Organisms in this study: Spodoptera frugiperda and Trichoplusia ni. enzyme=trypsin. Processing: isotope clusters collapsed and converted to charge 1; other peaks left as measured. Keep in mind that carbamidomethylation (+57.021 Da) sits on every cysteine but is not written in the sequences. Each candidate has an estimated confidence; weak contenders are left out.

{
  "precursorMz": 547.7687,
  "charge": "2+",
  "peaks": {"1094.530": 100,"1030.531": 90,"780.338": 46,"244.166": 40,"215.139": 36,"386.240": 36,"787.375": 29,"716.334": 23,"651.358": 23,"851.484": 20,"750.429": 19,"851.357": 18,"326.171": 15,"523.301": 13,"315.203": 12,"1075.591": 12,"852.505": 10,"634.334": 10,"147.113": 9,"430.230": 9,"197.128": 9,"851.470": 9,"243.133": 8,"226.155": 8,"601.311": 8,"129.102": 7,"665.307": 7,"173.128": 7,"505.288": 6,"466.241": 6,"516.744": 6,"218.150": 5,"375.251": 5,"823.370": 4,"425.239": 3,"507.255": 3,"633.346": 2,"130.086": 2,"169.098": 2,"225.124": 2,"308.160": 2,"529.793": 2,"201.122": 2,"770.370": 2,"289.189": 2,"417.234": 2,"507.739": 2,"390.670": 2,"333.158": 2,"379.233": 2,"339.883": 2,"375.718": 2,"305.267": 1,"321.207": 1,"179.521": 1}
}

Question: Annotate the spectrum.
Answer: y1 +K (147.113) | y2 +P (244.166) | y3 +A (315.203) | y4 +D (430.230) | b5 (665.307) | b5++ (333.158) | b6 +D (780.338) | b6++ (390.670) | y1-H2O (129.102) | y1-NH3 (130.086) | y2-H2O (226.155) | b5-CH4SO (601.311) | b6-CH4SO (716.334) | b7-CH4SO (787.375) | a3 (375.251) | p (1094.530)

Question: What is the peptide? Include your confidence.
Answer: RFVM[Oxidation]DDAPK - firm

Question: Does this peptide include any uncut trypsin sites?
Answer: Yes, 1; the enzyme did not cut after R1.